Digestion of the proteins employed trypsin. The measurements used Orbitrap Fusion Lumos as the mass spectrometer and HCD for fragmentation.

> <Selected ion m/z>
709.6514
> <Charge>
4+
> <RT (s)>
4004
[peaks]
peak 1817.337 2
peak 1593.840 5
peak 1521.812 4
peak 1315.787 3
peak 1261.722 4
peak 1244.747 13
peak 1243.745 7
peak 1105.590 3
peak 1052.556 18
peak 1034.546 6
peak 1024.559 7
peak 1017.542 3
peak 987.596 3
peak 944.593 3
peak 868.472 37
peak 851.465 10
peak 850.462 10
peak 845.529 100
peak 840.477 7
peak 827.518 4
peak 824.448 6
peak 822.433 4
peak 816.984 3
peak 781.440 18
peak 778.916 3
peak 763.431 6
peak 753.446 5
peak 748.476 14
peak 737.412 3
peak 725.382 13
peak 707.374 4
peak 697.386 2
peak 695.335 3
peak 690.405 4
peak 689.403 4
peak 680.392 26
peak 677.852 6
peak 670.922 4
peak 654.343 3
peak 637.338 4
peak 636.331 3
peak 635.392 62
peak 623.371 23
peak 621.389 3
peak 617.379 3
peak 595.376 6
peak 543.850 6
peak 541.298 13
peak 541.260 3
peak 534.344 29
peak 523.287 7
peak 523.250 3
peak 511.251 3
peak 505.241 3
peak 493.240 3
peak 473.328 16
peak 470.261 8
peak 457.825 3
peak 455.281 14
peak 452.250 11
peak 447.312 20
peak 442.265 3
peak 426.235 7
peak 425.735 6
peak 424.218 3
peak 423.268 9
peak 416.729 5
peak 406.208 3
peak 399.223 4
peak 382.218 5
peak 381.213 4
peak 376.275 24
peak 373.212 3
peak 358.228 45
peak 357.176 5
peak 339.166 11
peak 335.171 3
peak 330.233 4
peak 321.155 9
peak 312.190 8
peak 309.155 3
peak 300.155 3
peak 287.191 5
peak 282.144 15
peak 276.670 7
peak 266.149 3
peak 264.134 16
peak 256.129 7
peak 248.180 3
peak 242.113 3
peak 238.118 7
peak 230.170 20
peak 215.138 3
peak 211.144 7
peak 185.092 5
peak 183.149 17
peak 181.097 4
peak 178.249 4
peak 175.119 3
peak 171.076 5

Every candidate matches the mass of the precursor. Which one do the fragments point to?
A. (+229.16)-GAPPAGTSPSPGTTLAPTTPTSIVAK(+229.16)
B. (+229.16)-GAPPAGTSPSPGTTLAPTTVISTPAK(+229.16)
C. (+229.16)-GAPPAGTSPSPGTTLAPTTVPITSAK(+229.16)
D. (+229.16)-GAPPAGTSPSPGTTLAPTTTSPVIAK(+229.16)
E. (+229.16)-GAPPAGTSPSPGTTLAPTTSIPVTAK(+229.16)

Option C: (+229.16)-GAPPAGTSPSPGTTLAPTTVPITSAK(+229.16). Matched b and y ions by option: 14 for A, 15 for B, 18 for C, 14 for D and 13 for E.

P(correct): 99%
Fragment assignments:
ion	m/z
y_6	845.529
y_4	635.392
b_2	358.228
b_8	868.472
y_3	534.344
b_6	680.392
y_1	376.275
b_5	623.371
intact tag	230.170
y_2	447.312
b_10	1052.556
b_7	781.440
int(PI-CO)	183.149
int(PSP-H2O)	264.134
int(PSP)	282.144
b_3	455.281
y_5	748.476
int(PGTTLA)	541.298
int(PSPG)	339.166
b_8-H2O M+1	851.465
b_8-H2O	850.462
y_6++	423.268
int(PGTTL)	470.261
int(PIT)	312.190
int(PGT-H2O)	238.118
a_8	840.477
y_10	1243.745
int(PI)	211.144
int(PGT)	256.129
a_10	1024.559
b_10-H2O	1034.546
b_7-H2O	763.431
a_5	595.376
int(SP)	185.092
a_7	753.446
b_1	287.191
int(PGTT)	357.176
y_6-H2O	827.518
b_15	1521.812
int(PTTV)	399.223
a_2	330.233
int(PPAGTS)	511.251
int(GTTL)	373.212
y_7	944.593
int(PTT)	300.155
int(PPAGT)	424.218
y_4-H2O	617.379
int(TL)	215.138
int(APP)	266.149
int(PSPGTT)	541.260
int(SPG)	242.113